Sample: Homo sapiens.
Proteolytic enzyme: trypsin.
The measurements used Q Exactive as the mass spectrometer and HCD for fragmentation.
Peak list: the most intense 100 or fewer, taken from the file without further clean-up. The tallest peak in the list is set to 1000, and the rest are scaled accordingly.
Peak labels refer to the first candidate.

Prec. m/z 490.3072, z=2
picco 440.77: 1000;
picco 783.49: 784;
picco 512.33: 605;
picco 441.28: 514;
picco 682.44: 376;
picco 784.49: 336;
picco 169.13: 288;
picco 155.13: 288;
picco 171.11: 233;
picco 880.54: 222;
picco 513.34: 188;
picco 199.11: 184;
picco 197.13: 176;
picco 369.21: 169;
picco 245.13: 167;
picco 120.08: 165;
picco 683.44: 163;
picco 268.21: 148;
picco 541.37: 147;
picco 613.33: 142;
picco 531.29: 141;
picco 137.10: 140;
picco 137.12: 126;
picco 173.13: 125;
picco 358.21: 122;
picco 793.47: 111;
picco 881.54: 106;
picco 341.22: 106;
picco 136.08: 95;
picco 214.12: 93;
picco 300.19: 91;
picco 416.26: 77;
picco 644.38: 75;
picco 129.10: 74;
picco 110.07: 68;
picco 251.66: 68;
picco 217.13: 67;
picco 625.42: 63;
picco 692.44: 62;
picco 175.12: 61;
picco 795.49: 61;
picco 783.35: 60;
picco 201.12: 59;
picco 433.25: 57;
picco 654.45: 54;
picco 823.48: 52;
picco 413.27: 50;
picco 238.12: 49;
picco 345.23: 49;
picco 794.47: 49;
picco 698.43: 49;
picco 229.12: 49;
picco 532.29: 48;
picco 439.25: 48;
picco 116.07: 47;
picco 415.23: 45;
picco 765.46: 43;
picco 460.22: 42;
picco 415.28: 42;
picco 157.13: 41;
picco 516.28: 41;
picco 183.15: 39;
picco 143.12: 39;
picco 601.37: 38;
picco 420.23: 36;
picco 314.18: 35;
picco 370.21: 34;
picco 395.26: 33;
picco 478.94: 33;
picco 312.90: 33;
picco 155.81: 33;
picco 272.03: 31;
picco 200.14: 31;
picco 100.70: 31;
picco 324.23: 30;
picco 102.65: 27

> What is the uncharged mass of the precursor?
978.600 Da, obtained as 2 × (m/z − 1.00728).

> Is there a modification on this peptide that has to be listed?
Yes, the following: a heavy SILAC label on K9.

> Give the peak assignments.
155.13 (y(1) +K[+8.0142]), 268.21 (y(2) +I), 415.28 (y(3) +F), 512.33 (y(4) +P), 625.42 (y(5) +L), 682.44 (y(6) +G), 783.49 (y(7) +T), 880.54 (y(8) +P), 440.77 (y(8)++), 197.13 (b(2) +VP), 137.12 (y(1)-H2O), 169.13 (a(2)), 143.12 (GL-CO internal), 171.11 (GL internal), 199.11 (PT internal), 217.13 (PF-CO internal), 245.13 (PF internal), 358.21 (LPF internal), 369.21 (PTGL internal), 415.23 (GLPF internal), 613.33 (PTGLPF internal), 120.08 (immonium F), 370.21 (PTGL internal iso1), 441.28 (y(8)++ iso1), 513.34 (y(4) iso1), 683.44 (y(6) iso1), 784.49 (y(7) iso1)

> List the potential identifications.
VPTGLPFIK[+8.0142] (confidence 99%)

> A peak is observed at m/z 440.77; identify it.
The identity of the m/z 440.77 peak is y(8)++: the last 8 residues (PTGLPFIK), charge 2+.

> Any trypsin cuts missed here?
No missed sites.

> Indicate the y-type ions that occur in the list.
y1, y2, y3, y4, y5, y6, y7 and y8.